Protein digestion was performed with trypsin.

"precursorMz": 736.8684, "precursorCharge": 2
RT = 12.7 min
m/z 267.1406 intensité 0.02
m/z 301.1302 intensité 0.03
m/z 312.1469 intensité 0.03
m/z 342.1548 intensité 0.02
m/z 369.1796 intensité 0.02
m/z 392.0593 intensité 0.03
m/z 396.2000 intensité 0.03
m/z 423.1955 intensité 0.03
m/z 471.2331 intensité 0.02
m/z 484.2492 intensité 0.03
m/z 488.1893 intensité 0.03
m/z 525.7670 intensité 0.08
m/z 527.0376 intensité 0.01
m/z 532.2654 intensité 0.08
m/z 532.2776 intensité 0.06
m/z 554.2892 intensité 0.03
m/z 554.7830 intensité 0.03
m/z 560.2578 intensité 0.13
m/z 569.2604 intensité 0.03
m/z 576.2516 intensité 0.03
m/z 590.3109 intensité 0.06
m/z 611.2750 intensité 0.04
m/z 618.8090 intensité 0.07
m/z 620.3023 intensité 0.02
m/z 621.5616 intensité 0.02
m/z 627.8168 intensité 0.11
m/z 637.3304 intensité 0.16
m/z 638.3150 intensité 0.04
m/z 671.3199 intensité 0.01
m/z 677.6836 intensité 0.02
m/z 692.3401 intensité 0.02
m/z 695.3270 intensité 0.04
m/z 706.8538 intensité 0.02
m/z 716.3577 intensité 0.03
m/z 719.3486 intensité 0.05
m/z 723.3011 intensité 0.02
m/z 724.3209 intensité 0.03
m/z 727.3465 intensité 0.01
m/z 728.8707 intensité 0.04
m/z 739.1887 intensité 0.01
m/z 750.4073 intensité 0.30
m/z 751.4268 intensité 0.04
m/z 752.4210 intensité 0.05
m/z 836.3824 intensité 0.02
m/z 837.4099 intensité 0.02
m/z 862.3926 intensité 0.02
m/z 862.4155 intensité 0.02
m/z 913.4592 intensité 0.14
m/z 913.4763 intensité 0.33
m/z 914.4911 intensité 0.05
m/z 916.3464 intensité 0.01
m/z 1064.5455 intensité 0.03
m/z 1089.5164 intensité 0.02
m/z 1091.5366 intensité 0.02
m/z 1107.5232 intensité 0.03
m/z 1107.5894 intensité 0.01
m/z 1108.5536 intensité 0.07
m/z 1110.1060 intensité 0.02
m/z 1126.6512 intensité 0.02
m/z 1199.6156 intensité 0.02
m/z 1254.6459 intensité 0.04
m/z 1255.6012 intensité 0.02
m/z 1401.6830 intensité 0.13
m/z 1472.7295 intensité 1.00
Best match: AFFGHYLYEVAR (very high)
Modified residues: none
Formula: C72H97N17O17
Calculated mass: 1471.7248 Da
Mass error: -1.8 ppm
Neutral mass: 1471.722 Da
Fragment matches: 342.15 int FGH; 423.20 b4; 471.23 int GHYL; 525.77 y8^2; 532.27 a5; 554.29 y9^2; 560.26 b5; 569.26 int YLYE; 618.81 y10-H2O^2; 620.30 y5-NH3; 627.82 y10^2; 637.33 y5; 692.34 y11-H2O^2; 750.41 y6; 913.48 y7; 1254.65 y10; 1401.68 y11; 1472.73 p